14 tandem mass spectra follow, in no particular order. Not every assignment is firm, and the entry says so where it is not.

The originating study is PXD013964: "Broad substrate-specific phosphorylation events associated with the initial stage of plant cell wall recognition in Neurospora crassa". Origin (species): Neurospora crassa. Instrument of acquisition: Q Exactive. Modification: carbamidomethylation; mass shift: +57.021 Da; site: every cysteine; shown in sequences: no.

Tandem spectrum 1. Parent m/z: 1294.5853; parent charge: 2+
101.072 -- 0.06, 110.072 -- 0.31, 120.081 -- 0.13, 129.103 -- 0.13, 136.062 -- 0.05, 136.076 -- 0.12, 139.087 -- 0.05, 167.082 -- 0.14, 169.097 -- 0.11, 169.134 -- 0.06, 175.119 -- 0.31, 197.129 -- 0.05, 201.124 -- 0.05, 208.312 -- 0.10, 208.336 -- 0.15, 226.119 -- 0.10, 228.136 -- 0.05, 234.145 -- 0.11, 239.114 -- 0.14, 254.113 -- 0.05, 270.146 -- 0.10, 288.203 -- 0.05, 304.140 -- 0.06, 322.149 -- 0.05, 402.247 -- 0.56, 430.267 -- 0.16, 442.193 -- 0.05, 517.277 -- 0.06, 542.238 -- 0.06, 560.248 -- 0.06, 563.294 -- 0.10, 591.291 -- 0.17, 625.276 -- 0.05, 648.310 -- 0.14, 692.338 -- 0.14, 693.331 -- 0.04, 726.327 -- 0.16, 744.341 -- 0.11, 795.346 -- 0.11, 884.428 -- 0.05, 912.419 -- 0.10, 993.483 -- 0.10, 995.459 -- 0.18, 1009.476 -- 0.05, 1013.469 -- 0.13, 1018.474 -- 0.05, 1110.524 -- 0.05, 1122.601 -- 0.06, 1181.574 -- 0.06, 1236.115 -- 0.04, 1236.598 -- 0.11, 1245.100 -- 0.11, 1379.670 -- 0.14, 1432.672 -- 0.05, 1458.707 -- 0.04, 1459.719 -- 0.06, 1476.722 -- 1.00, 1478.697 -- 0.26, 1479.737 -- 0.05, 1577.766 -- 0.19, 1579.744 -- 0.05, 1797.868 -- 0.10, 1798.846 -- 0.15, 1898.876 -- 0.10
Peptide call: not identified

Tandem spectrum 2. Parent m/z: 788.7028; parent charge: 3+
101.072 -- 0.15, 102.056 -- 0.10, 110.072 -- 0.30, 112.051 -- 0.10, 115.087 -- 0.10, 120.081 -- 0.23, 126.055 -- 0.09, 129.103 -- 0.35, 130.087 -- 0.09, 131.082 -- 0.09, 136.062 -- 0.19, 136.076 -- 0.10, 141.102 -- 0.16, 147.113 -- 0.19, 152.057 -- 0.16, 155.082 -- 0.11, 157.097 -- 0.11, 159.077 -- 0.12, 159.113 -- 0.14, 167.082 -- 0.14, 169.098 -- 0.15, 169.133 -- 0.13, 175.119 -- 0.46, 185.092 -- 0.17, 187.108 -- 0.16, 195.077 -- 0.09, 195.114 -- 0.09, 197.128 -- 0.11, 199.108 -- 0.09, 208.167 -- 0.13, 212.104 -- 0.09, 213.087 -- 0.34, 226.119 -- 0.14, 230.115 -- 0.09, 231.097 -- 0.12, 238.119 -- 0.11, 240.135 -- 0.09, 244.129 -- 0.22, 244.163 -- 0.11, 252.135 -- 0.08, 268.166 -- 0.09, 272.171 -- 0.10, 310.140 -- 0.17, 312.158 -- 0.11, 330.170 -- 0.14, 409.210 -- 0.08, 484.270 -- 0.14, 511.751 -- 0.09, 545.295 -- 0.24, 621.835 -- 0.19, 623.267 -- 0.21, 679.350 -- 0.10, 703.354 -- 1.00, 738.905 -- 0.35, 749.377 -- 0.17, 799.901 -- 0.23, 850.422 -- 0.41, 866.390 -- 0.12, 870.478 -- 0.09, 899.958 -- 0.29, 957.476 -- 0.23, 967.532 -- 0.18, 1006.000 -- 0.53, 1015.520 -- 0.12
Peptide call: ASPPDVTTAS[Phospho]DRAPSVSPFPER, moderate / ASPPDVTT[Phospho]ASDRAPSVSPFPER, very weak / ASPPDVTTASDRAPSVS[Phospho]PFPER, very weak
Identified fragments (top candidate): 175.119 y_1 +R, 1015.520 y_9, 621.835 y_11²⁺ +RA, 679.350 y_12²⁺ +D, 159.077 b_2 +AS, 749.377 y_14-H3PO4²⁺, 799.901 y_15-H3PO4²⁺, 850.422 y_16-H3PO4²⁺, 899.958 y_17-H3PO4²⁺, 957.476 y_18-H3PO4²⁺, 1006.000 y_19-H3PO4²⁺, 238.119 b_3-H2O, 131.082 a_2, 310.140 int PPD, 312.158 int PDV, 409.210 int PPDV, 102.056 imm. E, 120.081 imm. F

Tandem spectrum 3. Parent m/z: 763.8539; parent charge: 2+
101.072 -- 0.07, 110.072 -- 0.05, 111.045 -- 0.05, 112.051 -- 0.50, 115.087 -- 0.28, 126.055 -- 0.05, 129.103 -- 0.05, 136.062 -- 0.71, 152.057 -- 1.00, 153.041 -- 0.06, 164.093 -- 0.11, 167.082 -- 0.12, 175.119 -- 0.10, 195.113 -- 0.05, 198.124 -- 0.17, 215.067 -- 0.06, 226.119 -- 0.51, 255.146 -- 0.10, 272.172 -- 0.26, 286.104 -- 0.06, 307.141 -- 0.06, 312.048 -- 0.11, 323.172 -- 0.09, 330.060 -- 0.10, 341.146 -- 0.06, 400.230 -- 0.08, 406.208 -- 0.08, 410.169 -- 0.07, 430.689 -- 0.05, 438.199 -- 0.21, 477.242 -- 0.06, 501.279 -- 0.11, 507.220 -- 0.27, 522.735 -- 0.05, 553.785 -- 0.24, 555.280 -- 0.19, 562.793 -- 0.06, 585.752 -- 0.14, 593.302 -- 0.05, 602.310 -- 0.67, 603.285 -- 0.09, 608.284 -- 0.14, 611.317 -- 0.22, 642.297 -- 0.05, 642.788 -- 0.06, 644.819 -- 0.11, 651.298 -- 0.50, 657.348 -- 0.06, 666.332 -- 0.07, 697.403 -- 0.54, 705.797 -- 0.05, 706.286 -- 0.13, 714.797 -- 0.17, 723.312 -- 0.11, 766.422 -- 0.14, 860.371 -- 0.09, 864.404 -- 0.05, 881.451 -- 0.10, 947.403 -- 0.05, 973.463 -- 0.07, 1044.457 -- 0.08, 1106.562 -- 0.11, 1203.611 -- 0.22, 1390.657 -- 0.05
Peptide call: PQPPQDS[Phospho]PVTQPR, very strong
Identified fragments: 175.119 y_1 +R, 272.172 y_2 +P, 400.230 y_3 +Q, 501.279 y_4 +T, 697.403 y_6 +PV, 864.404 y_7 +S[Phospho], 651.298 y_11²⁺, 226.119 b_2 +PQ, 323.172 b_3 +P, 255.146 y_2-NH3, 766.422 y_7-H3PO4, 881.451 y_8-H3PO4, 1106.562 y_10-H3PO4, 553.785 y_10-H3PO4²⁺, 1203.611 y_11-H3PO4, 602.310 y_11-H3PO4²⁺, 642.297 y_11-H2O²⁺, 642.788 y_11-NH3²⁺, 198.124 a_2, 195.113 int PP, 341.146 int PQD, 438.199 int PPQD, 101.072 imm. Q

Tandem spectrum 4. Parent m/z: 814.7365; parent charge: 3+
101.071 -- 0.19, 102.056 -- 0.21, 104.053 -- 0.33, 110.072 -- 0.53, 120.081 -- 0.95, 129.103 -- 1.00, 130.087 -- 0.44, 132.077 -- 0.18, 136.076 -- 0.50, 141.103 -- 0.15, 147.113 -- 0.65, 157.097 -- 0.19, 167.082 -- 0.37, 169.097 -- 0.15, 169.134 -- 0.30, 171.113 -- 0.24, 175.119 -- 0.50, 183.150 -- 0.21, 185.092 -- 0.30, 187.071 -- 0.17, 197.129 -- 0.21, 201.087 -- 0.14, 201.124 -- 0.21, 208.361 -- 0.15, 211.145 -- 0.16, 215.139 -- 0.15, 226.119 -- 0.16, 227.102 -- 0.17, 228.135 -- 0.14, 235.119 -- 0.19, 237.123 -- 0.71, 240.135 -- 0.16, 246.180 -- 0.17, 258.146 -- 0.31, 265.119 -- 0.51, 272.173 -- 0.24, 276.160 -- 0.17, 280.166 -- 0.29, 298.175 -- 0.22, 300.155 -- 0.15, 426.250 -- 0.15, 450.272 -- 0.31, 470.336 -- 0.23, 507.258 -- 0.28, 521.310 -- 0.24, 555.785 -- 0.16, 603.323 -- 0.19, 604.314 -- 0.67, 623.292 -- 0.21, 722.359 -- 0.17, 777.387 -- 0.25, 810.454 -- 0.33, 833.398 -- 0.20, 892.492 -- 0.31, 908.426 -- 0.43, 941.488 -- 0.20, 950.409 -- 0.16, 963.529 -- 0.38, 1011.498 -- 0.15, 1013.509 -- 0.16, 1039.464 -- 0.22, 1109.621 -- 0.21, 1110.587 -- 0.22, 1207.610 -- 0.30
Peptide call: RSS[Phospho]LVVADMPVPPHVSSPMVEK, weak / RS[Phospho]SLVVADMPVPPHVSSPMVEK, weak
Identified fragments (top candidate): 147.113 y_1 +K, 276.160 y_2 +E, 603.323 y_5 +PMV, 777.387 y_7 +SS, 1013.509 y_9 +HV, 507.258 y_9²⁺, 555.785 y_10²⁺ +P, 1207.610 y_11 +P, 604.314 y_11²⁺, 623.292 b_5, 722.359 b_6 +V, 908.426 b_8 +AD, 1039.464 b_9 +M, 129.103 y_1-H2O, 130.087 y_1-NH3, 258.146 y_2-H2O, 426.250 b_4-H3PO4, 810.454 b_8-H3PO4, 941.488 b_9-H3PO4, 102.056 imm. E, 104.053 imm. M, 110.072 imm. H

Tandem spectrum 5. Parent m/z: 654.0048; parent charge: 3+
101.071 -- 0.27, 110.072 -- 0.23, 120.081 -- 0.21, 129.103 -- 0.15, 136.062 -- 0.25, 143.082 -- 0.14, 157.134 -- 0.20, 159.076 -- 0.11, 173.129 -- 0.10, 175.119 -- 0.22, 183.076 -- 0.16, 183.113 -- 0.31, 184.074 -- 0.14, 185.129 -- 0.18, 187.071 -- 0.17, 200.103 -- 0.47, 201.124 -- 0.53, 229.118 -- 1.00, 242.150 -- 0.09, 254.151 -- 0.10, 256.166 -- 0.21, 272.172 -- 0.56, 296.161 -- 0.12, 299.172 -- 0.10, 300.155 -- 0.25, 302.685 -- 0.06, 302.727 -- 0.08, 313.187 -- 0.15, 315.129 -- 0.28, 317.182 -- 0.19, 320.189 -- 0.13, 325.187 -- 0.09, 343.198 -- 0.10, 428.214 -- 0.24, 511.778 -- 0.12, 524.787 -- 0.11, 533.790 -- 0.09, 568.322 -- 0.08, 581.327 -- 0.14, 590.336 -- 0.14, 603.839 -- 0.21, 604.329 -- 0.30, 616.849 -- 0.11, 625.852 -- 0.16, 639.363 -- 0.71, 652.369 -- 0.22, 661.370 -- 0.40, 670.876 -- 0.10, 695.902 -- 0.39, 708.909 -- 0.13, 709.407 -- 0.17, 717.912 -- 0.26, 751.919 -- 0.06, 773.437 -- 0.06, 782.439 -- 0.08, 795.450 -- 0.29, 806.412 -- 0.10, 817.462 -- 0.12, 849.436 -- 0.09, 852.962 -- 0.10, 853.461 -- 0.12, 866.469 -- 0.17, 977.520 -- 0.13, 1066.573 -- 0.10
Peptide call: LDAQLAALSLGTS[Phospho]PNRPR, moderate / LDAQLAALS[Phospho]LGTSPNRPR, very weak / LDAQLAALSLGT[Phospho]SPNRPR, very weak
Identified fragments (top candidate): 175.119 y_1 +R, 272.172 y_2 +P, 639.363 y_5 +PNR, 320.189 y_5²⁺, 229.118 b_2 +LD, 300.155 b_3 +A, 428.214 b_4 +Q, 1066.573 y_10-H3PO4, 533.790 y_10-H3PO4²⁺, 590.336 y_11-H3PO4²⁺, 625.852 y_12-H3PO4²⁺, 661.370 y_13-H3PO4²⁺, 717.912 y_14-H3PO4²⁺, 817.462 y_16-H3PO4²⁺, 201.124 a_2, 256.166 int LAA, 313.187 int AQL, 315.129 int DAQ, 343.198 int AALS, 101.071 imm. Q

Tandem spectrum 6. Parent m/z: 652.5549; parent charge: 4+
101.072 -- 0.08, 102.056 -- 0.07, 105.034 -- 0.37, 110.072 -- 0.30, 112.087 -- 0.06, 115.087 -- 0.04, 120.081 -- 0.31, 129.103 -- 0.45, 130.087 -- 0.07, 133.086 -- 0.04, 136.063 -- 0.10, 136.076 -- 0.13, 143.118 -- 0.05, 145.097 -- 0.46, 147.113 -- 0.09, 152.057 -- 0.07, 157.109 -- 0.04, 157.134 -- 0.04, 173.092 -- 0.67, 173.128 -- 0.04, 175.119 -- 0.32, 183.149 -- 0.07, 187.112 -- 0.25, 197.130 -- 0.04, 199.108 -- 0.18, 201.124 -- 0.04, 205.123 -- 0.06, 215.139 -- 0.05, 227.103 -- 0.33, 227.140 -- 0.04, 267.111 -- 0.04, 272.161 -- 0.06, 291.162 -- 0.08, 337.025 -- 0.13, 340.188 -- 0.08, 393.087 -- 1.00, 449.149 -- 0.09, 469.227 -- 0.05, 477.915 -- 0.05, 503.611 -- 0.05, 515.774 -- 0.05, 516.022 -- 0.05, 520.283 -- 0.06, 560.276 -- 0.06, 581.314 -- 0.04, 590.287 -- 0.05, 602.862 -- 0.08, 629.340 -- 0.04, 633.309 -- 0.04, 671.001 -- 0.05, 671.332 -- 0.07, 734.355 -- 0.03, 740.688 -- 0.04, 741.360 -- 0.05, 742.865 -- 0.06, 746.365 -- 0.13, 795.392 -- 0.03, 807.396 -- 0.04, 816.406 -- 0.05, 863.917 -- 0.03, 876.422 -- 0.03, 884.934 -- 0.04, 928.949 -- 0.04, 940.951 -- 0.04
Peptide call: no confident match

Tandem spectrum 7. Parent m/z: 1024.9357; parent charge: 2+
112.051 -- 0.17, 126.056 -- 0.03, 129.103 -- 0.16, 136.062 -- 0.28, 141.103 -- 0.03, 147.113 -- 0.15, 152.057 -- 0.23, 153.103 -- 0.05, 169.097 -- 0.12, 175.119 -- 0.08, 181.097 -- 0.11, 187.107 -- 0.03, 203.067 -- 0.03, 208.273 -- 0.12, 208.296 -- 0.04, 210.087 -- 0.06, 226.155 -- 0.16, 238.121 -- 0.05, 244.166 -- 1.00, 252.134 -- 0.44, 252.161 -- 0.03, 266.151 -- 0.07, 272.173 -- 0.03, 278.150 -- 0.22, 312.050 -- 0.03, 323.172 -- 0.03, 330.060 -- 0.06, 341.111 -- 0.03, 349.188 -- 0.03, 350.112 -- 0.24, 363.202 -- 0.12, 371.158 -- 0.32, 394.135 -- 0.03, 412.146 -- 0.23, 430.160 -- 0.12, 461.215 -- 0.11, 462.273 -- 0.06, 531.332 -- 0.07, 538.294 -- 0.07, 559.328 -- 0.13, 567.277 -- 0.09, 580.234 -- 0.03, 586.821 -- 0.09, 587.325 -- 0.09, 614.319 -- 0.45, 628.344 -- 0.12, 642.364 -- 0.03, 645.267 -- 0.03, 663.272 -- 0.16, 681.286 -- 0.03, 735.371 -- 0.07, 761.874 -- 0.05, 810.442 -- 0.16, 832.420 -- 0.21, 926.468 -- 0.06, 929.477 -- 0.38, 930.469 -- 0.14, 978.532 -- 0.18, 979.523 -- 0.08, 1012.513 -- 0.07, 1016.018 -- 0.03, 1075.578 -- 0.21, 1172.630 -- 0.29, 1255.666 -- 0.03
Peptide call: SDSS[Phospho]APAT[Phospho]PPPAPVPSADPK, moderate / S[Phospho]DSSAPAT[Phospho]PPPAPVPSADPK, very weak / SDS[Phospho]SAPAT[Phospho]PPPAPVPSADPK, very weak
Identified fragments (top candidate): 147.113 y_1 +K, 244.166 y_2 +P, 614.319 y_6, 810.442 y_8 +PV, 978.532 y_10 +PA, 1075.578 y_11 +P, 538.294 y_11²⁺, 1172.630 y_12 +P, 586.821 y_12²⁺, 203.067 b_2 +SD, 129.103 y_1-H2O, 226.155 y_2-H2O, 1255.666 y_13-H3PO4, 628.344 y_13-H3PO4²⁺, 430.160 b_5-H3PO4, 266.151 int PPA, 350.112 int PAT[Phospho], 363.202 int PPPA, 371.158 int PSAD, 462.273 int PPAPV, 559.328 int PPPAPV, 567.277 int PVPSAD, 587.325 y_12²⁺ iso1, 979.523 y_10 iso1

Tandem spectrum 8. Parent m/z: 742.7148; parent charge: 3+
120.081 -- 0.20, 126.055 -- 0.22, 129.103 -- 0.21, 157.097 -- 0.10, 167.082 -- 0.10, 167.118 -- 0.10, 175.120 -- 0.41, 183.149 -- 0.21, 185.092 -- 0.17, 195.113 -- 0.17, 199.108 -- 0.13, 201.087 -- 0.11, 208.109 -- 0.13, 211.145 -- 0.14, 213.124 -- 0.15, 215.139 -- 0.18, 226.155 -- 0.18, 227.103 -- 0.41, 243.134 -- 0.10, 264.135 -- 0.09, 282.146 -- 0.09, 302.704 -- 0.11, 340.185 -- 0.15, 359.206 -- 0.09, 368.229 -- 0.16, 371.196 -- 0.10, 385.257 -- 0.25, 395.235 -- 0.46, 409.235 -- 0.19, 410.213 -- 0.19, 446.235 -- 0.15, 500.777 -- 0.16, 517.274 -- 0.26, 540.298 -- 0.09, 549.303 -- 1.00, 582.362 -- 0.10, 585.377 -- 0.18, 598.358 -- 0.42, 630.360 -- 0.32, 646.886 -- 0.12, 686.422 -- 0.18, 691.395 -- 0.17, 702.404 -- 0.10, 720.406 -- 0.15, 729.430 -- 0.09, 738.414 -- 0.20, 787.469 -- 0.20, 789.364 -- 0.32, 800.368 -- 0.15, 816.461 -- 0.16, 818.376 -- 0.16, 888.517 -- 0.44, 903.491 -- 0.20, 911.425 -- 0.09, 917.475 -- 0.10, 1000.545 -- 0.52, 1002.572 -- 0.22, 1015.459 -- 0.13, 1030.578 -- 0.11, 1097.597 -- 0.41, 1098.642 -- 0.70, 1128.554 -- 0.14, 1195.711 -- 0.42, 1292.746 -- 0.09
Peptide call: none found

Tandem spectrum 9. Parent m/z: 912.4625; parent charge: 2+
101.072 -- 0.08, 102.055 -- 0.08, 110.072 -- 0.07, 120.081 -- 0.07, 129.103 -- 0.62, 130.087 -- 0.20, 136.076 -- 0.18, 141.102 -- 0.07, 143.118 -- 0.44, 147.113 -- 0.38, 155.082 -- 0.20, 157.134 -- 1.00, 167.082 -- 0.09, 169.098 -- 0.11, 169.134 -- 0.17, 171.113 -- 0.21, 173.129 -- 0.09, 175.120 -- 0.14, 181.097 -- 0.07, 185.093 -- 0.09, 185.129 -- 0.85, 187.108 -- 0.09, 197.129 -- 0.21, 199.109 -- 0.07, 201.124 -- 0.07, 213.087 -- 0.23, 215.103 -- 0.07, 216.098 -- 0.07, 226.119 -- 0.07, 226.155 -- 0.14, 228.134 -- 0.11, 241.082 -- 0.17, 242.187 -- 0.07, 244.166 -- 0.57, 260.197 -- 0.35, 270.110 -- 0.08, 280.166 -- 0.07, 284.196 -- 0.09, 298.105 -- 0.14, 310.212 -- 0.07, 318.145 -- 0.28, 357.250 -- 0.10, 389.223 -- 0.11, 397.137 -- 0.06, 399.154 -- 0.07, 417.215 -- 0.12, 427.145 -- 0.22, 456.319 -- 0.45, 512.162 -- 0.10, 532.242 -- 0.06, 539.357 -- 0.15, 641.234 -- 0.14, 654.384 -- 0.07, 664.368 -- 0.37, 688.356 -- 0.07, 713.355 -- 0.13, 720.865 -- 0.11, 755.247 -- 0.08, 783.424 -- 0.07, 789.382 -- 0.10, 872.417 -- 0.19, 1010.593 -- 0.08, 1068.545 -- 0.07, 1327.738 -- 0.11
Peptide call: AIVDPGYVKEDT[Phospho]PVLK, very strong
Identified fragments: 147.113 y_1 +K, 260.197 y_2 +L, 456.319 y_4 +PV, 713.355 y_12²⁺, 185.129 b_2 +AI, 284.196 b_3 +V, 129.103 y_1-H2O, 130.087 y_1-NH3, 242.187 y_2-H2O, 539.357 y_5-H3PO4, 654.384 y_6-H3PO4, 783.424 y_7-H3PO4, 1010.593 y_9-H3PO4, 1327.738 y_12-H3PO4, 664.368 y_12-H3PO4²⁺, 157.134 a_2, 155.082 int PG, 169.134 int PV-CO, 185.093 int DP-CO, 187.108 int VD-CO, 197.129 int PV, 213.087 int DP, 215.103 int VD, 270.110 int DPG, 310.212 int PVL, 318.145 int PGY, 417.215 int PGYV, 102.055 imm. E, 136.076 imm. Y

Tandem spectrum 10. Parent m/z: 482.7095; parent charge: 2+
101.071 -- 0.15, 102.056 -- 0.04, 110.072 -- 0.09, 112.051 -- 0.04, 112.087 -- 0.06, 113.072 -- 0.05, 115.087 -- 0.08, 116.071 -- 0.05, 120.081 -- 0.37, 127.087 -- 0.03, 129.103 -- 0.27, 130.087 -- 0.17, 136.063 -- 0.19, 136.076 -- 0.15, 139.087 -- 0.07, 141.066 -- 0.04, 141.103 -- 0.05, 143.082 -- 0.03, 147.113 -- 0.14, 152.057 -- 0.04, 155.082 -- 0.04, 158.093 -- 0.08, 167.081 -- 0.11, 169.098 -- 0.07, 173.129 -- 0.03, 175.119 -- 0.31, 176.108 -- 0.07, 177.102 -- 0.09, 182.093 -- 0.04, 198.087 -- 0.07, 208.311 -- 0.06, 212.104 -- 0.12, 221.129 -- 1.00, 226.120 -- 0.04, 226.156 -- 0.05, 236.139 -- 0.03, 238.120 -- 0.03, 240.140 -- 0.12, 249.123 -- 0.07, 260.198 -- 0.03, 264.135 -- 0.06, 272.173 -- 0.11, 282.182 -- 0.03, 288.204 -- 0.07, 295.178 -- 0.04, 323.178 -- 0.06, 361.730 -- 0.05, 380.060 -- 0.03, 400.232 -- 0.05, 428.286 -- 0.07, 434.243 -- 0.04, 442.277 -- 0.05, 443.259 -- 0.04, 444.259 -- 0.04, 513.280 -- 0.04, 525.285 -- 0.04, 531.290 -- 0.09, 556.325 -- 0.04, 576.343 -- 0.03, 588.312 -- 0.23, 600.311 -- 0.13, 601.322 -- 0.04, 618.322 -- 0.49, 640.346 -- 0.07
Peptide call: TFSSS[Phospho]SLR, weak / TFSS[Phospho]SSLR, very weak / TFSSSS[Phospho]LR, very weak / TFS[Phospho]SSSLR, very weak
Identified fragments (top candidate): 175.119 y_1 +R, 288.204 y_2 +L, 249.123 b_2 +TF, 158.093 y_1-NH3, 444.259 y_4-H3PO4, 531.290 y_5-H3PO4, 618.322 y_6-H3PO4, 221.129 a_2, 112.087 imm. R-NH3, 120.081 imm. F

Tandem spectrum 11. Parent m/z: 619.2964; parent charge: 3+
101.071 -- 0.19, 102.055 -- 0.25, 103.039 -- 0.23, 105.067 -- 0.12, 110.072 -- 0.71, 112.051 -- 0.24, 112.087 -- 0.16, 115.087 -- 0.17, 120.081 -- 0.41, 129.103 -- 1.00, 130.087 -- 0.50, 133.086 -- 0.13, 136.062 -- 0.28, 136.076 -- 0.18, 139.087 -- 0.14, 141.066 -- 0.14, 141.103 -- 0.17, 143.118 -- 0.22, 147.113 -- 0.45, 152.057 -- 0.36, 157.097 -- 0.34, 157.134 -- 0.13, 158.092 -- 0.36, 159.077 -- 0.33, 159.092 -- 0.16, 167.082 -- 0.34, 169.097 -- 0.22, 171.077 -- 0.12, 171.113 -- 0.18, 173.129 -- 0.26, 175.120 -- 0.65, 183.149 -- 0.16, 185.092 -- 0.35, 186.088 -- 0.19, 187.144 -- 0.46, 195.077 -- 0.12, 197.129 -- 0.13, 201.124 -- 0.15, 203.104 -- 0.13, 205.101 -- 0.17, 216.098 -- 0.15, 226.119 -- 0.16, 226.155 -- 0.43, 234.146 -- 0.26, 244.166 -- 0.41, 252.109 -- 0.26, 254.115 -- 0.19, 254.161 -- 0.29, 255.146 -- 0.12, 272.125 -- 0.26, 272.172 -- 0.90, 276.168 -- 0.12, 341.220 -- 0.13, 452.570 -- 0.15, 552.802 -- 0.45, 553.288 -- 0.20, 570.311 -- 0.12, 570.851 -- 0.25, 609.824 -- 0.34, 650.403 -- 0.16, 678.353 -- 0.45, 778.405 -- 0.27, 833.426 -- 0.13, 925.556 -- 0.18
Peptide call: unassigned

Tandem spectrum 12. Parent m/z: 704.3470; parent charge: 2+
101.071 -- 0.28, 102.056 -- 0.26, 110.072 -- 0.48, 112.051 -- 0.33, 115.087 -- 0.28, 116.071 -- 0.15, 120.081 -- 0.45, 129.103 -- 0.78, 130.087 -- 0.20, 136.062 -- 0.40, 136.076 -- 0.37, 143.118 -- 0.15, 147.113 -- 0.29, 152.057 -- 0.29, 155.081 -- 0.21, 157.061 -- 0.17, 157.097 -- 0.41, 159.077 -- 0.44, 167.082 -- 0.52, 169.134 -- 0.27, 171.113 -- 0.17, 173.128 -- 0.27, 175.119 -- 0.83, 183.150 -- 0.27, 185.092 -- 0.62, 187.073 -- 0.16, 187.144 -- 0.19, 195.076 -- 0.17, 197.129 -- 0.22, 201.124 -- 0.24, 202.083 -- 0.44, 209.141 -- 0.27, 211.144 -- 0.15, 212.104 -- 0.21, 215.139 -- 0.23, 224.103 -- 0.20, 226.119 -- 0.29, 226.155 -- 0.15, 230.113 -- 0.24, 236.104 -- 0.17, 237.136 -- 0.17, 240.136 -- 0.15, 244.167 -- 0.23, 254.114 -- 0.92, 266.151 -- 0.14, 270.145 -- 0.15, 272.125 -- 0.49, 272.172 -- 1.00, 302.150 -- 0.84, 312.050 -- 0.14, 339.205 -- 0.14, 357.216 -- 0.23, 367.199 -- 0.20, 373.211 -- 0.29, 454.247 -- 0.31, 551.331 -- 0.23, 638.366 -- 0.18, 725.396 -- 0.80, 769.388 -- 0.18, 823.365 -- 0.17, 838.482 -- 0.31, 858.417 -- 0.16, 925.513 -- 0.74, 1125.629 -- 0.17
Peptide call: PSSISISSPIS[Phospho]PR, strong / PSSISISS[Phospho]PISPR, very weak
Identified fragments (top candidate): 175.119 y_1 +R, 272.172 y_2 +P, 823.365 y_7, 185.092 b_2 +PS, 272.125 b_3 +S, 551.331 y_5-H3PO4, 638.366 y_6-H3PO4, 725.396 y_7-H3PO4, 838.482 y_8-H3PO4, 925.513 y_9-H3PO4, 1125.629 y_11-H3PO4, 167.082 b_2-H2O, 254.114 b_3-H2O, 367.199 b_4-H2O, 157.097 a_2

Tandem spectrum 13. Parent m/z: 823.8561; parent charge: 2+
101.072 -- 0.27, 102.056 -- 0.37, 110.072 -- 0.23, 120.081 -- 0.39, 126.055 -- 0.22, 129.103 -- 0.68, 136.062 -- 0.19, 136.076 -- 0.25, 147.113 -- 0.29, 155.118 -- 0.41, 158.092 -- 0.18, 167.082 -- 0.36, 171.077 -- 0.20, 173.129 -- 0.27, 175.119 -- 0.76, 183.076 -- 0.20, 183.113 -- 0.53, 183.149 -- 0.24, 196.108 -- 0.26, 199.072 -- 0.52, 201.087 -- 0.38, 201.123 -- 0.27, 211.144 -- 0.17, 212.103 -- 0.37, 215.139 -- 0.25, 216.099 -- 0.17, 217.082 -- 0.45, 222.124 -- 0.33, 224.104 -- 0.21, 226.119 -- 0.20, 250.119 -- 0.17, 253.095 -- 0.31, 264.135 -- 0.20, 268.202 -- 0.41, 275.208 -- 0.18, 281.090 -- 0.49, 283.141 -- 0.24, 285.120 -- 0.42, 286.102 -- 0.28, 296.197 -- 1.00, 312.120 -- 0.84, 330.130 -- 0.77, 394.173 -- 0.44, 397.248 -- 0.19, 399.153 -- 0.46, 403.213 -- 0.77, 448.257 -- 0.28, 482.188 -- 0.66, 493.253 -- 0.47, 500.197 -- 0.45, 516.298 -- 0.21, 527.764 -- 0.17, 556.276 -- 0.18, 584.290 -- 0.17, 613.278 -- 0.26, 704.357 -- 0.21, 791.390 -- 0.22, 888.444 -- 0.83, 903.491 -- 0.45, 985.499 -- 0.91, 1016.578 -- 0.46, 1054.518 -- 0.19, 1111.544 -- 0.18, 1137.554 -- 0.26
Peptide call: S[Phospho]LLTS[Phospho]PPSGMLPMR, strong / SLLT[Phospho]S[Phospho]PPSGMLPMR, very weak
Identified fragments (top candidate): 175.119 y_1 +R, 403.213 y_3 +PM, 516.298 y_4 +L, 704.357 y_6 +GM, 791.390 y_7 +S, 888.444 y_8 +P, 985.499 y_9 +P, 493.253 y_9²⁺, 281.090 b_2 +S[Phospho]L, 394.173 b_3 +L, 158.092 y_1-NH3, 1054.518 y_10-H3PO4, 527.764 y_10-H3PO4²⁺, 183.113 b_2-H3PO4, 296.197 b_3-H3PO4, 397.248 b_4-H3PO4, 253.095 a_2

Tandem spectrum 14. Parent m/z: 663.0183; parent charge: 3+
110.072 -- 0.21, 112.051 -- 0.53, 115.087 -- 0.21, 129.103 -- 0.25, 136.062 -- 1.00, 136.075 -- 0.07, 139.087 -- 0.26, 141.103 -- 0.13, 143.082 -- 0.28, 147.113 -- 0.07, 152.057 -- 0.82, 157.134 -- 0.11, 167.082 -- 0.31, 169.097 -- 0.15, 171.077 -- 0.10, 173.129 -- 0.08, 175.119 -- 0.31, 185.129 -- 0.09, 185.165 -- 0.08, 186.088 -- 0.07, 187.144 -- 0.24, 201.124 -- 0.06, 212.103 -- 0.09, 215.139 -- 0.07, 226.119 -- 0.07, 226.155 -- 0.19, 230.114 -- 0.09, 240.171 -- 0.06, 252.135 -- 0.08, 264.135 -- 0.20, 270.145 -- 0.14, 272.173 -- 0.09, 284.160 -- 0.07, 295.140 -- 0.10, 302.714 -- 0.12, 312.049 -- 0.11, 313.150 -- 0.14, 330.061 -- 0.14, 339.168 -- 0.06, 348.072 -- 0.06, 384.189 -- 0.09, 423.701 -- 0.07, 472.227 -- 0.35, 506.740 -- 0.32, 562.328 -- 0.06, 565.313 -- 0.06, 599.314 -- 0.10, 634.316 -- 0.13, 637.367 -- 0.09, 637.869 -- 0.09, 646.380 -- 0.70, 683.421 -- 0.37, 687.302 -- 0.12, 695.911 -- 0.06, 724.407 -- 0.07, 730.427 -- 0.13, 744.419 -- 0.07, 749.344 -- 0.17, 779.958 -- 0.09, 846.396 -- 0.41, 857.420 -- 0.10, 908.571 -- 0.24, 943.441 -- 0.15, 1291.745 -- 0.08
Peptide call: AASTVS[Phospho]VPATNPKPSKPVR, very strong
Identified fragments: 175.119 y_1 +R, 683.421 y_6, 908.571 y_8 +PK, 562.328 y_10²⁺ +TN, 1291.745 y_12 +PA, 646.380 y_12²⁺, 695.911 y_13²⁺ +V, 143.082 b_2 +AA, 230.114 b_3 +S, 637.367 y_12-H2O²⁺, 637.869 y_12-NH3²⁺, 730.427 y_14-H3PO4²⁺, 779.958 y_15-H3PO4²⁺, 212.103 b_3-H2O, 313.150 b_4-H2O, 115.087 a_2, 252.135 int PAT-H2O, 270.145 int PAT, 384.189 int PATN